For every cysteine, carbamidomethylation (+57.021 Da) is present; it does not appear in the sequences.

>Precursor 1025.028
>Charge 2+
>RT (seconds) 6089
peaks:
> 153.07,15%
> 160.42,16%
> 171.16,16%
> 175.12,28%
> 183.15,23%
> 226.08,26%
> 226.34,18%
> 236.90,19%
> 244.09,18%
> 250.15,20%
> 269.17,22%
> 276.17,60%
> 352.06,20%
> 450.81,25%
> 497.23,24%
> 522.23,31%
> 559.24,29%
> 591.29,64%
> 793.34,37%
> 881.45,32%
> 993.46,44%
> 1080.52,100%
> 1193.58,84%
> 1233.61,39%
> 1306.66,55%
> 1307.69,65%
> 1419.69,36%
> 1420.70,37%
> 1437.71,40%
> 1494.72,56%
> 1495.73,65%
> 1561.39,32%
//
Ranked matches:
  SSLGPLGMLLSSLSDGDMIR [0.99]
Modified residues: none
Chemical formula: C86H149N23O30S2
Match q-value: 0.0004
Observed mass: 2048.041 Da
Stretches of unproven order: S1-L3, G4-L6, S12-L13, S14-D15, G16-I19
Peak identities: 175.12 = y1, 591.29 = y5, 793.34 = y7, 993.46 = y9, 1080.52 = y10, 1193.58 = y11, 1306.66 = y12, 1437.71 = y13, 1494.72 = y14, 881.45 = y17^2, 1419.69 = y13-18, 1420.70 = y13-17, 1495.73 = y14 M+1

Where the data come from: Digestion protease: trypsin. How were the ions fragmented? By HCD.